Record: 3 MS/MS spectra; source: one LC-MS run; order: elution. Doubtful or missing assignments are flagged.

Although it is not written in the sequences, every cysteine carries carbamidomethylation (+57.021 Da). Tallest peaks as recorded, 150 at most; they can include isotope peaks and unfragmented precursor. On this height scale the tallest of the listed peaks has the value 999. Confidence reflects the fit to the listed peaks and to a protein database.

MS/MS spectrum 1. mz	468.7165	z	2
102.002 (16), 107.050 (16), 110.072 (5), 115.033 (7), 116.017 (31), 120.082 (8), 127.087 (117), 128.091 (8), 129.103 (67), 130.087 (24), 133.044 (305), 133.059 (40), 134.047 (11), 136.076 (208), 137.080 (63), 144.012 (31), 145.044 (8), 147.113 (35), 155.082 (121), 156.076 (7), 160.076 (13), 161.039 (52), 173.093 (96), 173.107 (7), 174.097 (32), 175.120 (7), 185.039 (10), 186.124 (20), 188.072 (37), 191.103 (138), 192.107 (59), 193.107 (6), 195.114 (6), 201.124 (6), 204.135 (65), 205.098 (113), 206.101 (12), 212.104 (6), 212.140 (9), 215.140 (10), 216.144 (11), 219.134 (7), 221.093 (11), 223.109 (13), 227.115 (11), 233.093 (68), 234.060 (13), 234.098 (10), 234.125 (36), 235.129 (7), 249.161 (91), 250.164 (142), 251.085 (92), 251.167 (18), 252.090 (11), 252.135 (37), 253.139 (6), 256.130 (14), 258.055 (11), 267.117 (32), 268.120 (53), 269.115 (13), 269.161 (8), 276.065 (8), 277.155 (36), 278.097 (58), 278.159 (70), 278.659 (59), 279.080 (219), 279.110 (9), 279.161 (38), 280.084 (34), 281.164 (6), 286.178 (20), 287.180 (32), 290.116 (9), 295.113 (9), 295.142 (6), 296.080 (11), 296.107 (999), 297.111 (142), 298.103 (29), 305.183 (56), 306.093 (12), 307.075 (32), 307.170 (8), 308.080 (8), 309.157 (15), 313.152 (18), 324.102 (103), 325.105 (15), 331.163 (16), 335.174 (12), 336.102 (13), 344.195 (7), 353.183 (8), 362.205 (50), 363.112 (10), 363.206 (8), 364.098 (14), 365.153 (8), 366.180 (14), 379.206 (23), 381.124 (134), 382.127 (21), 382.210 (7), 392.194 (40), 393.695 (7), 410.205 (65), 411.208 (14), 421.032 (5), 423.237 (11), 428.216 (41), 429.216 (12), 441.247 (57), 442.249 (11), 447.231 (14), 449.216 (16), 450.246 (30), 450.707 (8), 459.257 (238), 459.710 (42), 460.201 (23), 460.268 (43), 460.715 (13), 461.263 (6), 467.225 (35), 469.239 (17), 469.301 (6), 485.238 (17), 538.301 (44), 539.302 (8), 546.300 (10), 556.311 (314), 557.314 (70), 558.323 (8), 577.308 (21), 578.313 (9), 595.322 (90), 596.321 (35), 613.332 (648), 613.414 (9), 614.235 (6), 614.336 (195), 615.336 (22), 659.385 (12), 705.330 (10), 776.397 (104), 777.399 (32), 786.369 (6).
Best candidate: CYGPPGTGK - high, 99%
Explained intensity: 66%
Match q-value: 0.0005
Order taken from the database: none
Marked peaks:
- y1, 147.11
- y2, 204.14
- y3, 305.18
- y4, 362.21
- y5, 459.26
- y6, 556.31
- y7, 613.33
- y7^2, 307.17
- y8, 776.40
- b2, 324.10
- b3, 381.12
- y1-H2O, 129.10
- y1-NH3, 130.09
- y2-H2O, 186.12
- y4-H2O, 344.20
- y4-NH3^2, 173.09
- y5-H2O, 441.25
- y6-H2O, 538.30
- y7-H2O, 595.32
- b2-H2O, 306.09
- b3-H2O, 363.11
- a1, 133.04
- a2, 296.11
- p-H2O^2, 459.71
- p-NH3^2, 460.20
- int. GP-CO, 127.09
- int. GP, 155.08
- int. PP, 195.11
- int. YG, 221.09
- int. GPP, 252.14
- int. PGT, 256.13
- int. GPPG, 309.16
- int. PGTG, 313.15
- int. PPGT, 353.18
- int. PPGTG, 410.21
- imm(Y), 136.08
- int. GP-CO isotope, 128.09
- a1 isotope, 134.05
- imm(Y) isotope, 137.08
- int. GPP isotope, 253.14
- a2 isotope, 297.11
- b2 isotope, 325.11
- y4 isotope, 363.21
- b3 isotope, 382.13
- int. PPGTG isotope, 411.21
- y5-H2O isotope, 442.25
- y6-H2O isotope, 539.30
- y6 isotope, 557.31
- y7-H2O isotope, 596.32
- y7 isotope, 614.34
- y7 2nd isotope, 615.34
- y8 isotope, 777.40

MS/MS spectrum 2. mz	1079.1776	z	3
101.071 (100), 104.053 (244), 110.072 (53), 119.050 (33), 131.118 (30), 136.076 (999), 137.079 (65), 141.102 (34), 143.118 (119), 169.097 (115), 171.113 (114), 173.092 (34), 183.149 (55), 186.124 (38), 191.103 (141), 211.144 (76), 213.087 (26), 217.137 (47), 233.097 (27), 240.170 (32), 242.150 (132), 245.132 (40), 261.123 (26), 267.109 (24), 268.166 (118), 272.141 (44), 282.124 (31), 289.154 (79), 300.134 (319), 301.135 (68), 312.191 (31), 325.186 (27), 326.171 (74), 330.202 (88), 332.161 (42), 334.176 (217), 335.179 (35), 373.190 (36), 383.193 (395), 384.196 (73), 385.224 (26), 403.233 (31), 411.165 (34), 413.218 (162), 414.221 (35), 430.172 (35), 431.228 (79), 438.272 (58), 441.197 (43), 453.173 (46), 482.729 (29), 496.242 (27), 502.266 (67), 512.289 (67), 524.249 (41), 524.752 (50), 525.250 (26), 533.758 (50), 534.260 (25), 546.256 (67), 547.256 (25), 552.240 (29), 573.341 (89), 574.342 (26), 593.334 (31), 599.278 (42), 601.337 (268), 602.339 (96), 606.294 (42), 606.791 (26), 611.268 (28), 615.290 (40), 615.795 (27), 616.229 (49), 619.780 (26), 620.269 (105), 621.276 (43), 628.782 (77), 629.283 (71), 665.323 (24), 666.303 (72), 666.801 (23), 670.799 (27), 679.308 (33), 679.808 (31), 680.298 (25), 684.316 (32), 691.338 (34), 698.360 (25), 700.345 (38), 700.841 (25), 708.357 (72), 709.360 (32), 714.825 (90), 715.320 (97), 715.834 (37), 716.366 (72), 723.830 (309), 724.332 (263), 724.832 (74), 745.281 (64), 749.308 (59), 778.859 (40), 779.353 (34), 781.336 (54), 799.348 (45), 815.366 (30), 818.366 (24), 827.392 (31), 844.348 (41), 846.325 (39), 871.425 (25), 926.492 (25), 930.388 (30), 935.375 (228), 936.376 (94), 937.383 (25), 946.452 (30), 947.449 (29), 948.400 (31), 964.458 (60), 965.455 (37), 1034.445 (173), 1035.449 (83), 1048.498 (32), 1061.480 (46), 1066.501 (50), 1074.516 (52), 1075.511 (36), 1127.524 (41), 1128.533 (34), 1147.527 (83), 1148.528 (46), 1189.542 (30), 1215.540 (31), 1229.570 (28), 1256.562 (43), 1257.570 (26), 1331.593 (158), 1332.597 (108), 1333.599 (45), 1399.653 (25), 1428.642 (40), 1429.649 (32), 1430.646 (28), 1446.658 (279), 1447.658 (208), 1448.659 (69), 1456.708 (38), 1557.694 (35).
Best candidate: GIYPAVDPLDSTSTMLQPW[Oxidation]IVGEEHYETA - medium, 80%; or GIYPAVDPLDSTSTMLQP[Oxidation]WIVGEEHYETA - very low, 5%
Localization is not certain.
Marked peaks (first sequence):
- y2, 191.10
- y5, 620.27
- y6, 749.31
- y8, 935.38
- y9, 1034.45
- y10, 1147.53
- y12, 1446.66
- y12^2, 723.83
- b2, 171.11
- b3, 334.18
- b4, 431.23
- b5, 502.27
- b6, 601.34
- b7, 716.37
- b9, 926.49
- y2-H2O, 173.09
- y11-H2O, 1331.59
- y11-H2O^2, 666.30
- y12-H2O, 1428.64
- y12-H2O^2, 714.83
- y13-NH3, 1557.69
- y13-H2O^2, 778.86
- b4-H2O, 413.22
- a2, 143.12
- a4, 403.23
- a6, 573.34
- int. PA-CO, 141.10
- int. PA, 169.10
- int. PL-CO, 183.15
- int. PL, 211.14
- int. DP, 213.09
- int. ML-CO, 217.14
- int. TM, 233.10
- int. LQ, 242.15
- int. ML, 245.13
- int. YP, 261.12
- int. EH, 267.11
- int. PAV, 268.17
- int. PW[Oxidation]-CO, 272.14
- int. PW[Oxidation], 300.13
- int. DPL, 326.17
- int. YPA, 332.16
- int. MLQ, 373.19
- int. PAVD, 383.19
- int. EHY, 430.17
- int. DPLD, 441.20
- int. GEEH, 453.17
- int. PW[Oxidation]IV, 512.29
- int. PAVDPL, 593.33
- imm(Q), 101.07
- imm(M), 104.05
- imm(H), 110.07
- imm(Y), 136.08
- imm(Y) isotope, 137.08
- int. PW[Oxidation] isotope, 301.14
- b3 isotope, 335.18
- int. PAVD isotope, 384.20
- b4-H2O isotope, 414.22
- a6 isotope, 574.34
- b6 isotope, 602.34
- y5 isotope, 621.28
- y11-H2O^2 isotope, 666.80
- y12^2 isotope, 724.33
- y12^2 2nd isotope, 724.83
- y8 isotope, 936.38
- y8 2nd isotope, 937.38
- y9 isotope, 1035.45
- y10 isotope, 1148.53
- y11-H2O isotope, 1332.60
- y11-H2O 2nd isotope, 1333.60
- y12-H2O isotope, 1429.65
- y12-H2O 2nd isotope, 1430.65
- y12 isotope, 1447.66
- y12 2nd isotope, 1448.66

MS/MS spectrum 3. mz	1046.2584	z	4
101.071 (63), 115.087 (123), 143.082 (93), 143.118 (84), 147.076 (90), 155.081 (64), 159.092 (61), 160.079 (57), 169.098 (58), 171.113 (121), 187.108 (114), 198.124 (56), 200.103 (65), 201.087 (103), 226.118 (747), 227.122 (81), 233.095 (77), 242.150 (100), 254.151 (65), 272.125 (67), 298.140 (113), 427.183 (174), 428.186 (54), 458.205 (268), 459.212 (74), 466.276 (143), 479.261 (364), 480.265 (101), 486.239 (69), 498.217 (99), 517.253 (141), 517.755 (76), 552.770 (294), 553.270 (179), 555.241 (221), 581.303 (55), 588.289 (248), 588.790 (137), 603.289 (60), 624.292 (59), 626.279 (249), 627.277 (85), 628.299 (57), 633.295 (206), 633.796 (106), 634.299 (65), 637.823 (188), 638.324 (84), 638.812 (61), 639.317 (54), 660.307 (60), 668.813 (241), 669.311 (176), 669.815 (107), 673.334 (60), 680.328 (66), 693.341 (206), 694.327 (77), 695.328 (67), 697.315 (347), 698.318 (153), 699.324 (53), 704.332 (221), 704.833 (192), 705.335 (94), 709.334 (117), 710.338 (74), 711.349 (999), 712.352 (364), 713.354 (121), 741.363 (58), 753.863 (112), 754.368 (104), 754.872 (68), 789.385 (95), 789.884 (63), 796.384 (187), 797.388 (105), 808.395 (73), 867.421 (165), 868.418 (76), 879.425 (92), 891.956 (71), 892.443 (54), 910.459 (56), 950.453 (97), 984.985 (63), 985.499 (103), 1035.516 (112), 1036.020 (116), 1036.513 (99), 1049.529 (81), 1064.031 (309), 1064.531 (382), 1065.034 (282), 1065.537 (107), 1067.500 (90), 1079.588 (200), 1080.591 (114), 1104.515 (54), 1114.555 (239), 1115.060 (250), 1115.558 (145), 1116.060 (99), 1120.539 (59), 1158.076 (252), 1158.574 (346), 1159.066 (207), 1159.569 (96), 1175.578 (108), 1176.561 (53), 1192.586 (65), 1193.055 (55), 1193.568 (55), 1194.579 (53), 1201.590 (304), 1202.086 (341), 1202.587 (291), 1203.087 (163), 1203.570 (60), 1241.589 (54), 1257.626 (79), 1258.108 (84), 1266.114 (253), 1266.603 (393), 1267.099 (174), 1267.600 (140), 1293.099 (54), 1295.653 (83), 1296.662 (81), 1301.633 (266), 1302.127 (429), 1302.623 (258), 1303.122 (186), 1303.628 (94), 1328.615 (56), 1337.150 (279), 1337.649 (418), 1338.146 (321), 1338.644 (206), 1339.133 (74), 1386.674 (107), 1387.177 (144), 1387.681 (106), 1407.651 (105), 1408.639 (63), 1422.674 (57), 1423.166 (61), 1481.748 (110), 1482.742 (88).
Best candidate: MTPQPGVPAEEAGAAVAAESSTGTWTTVWTDGLTNLDRYK isolated at M+3 - high, 99%
Explained intensity: 65%
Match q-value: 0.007
Order taken from the database: M1-T2, P3-Q4, P5-V7, E10-A15, T26-V28, T30-D31, G32-L36, R38-K40
Marked peaks:
- y3, 466.28
- y4, 581.30
- y9, 1079.59
- y11, 1295.65
- y12, 1481.75
- y12^2, 741.36
- y15^2, 891.96
- y16^2, 984.99
- y17^2, 1035.52
- y18^2, 1064.03
- y19^2, 1114.56
- y20^2, 1158.08
- y21^2, 1201.59
- y22^2, 1266.11
- y23^2, 1301.63
- y24^2, 1337.15
- y25^2, 1386.67
- b2, 233.10
- b4, 458.21
- b7, 711.35
- b8, 808.40
- b9, 879.43
- b15, 1407.65
- y2-NH3^2, 147.08
- y7-NH3, 892.44
- y21-H2O^2, 1192.59
- y21-NH3^2, 1193.06
- y23-NH3^2, 1293.10
- b7-H2O, 693.34
- b7-NH3, 694.33
- int. AA-CO, 115.09
- int. AA, 143.08
- int. AV-CO, 143.12
- int. PG, 155.08
- int. PA, 169.10
- int. AV, 171.11
- int. PQ-CO, 198.12
- int. AGA, 200.10
- int. AE, 201.09
- int. PQ, 226.12
- int. AAV, 242.15
- int. PGV, 254.15
- int. AAE, 272.13
- int. PAE, 298.14
- int. PAEE, 427.18
- int. PQPGV, 479.26
- int. PAEEA, 498.22
- int. PAEEAG, 555.24
- imm(Q), 101.07
- imm(W), 159.09
- int. PQ isotope, 227.12
- int. PAEE isotope, 428.19
- b4 isotope, 459.21
- int. PQPGV isotope, 480.27
- b7-NH3 isotope, 695.33
- b7 isotope, 712.35
- b7 2nd isotope, 713.35
- y17^2 isotope, 1036.02
- y17^2 2nd isotope, 1036.51
- y18^2 isotope, 1064.53
- y18^2 2nd isotope, 1065.03
- y18^2 3rd isotope, 1065.54
- y9 isotope, 1080.59
- y19^2 isotope, 1115.06
- y19^2 2nd isotope, 1115.56
- y19^2 3rd isotope, 1116.06
- y20^2 isotope, 1158.57
- y20^2 2nd isotope, 1159.07
- y20^2 3rd isotope, 1159.57
- y21^2 isotope, 1202.09
- y21^2 2nd isotope, 1202.59
- y21^2 3rd isotope, 1203.09
- y11 isotope, 1296.66
- y23^2 isotope, 1302.13
- y23^2 2nd isotope, 1302.62
- y23^2 3rd isotope, 1303.12
- y24^2 isotope, 1337.65
- y24^2 2nd isotope, 1338.15
- y24^2 3rd isotope, 1338.64
- y25^2 isotope, 1387.18
- y25^2 2nd isotope, 1387.68
- y12 isotope, 1482.74

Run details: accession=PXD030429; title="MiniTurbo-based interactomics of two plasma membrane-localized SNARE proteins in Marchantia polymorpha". The sample material stems from Marchantia polymorpha. The protease used was trypsin. The fragmentation method was HCD, and the measurements were made on Q Exactive.